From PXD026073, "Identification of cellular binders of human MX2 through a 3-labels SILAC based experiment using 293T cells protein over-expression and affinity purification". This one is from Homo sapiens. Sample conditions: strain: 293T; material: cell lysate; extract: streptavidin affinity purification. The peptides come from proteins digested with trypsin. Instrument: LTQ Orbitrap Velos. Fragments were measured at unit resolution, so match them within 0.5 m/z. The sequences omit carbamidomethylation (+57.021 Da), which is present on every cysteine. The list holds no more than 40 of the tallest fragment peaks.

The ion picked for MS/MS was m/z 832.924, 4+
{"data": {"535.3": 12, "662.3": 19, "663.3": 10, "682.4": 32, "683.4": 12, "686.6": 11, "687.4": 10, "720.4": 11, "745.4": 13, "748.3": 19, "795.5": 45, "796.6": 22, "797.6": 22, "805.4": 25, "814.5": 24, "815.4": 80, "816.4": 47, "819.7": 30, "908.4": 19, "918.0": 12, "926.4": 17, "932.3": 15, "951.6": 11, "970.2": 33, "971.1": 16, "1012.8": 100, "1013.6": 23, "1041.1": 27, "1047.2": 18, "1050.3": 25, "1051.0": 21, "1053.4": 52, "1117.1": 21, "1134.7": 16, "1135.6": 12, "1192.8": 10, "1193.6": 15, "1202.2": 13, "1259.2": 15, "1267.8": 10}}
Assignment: TAFDEAIAELDTLSEESYK(+4)DSTLIM(ox)QLLR(+6) (prob. 90%)
Chemical formula: C138[13C]6H228[2H]4N34O53S
Calculated mass: 3327.6677 Da
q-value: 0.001
Protein: 14-3-3 protein zeta/delta (YWHAZ, P63104)
Residues: 194-222
Protein's organism: Homo sapiens
Observed mass: 3327.667 Da
Assigned peaks:
535.3	y4
682.4	y5
795.5	y6
908.4	y7
797.6	y13^2+
926.4	y15^2+
970.2	y16^2+
1134.7	y19^2+
1053.4	y27^3+
748.3	b7
1117.1	b20^2+
1267.8	b23^2+
1202.2	b22-H2O^2+
683.4	y5 isotope
796.6	y6 isotope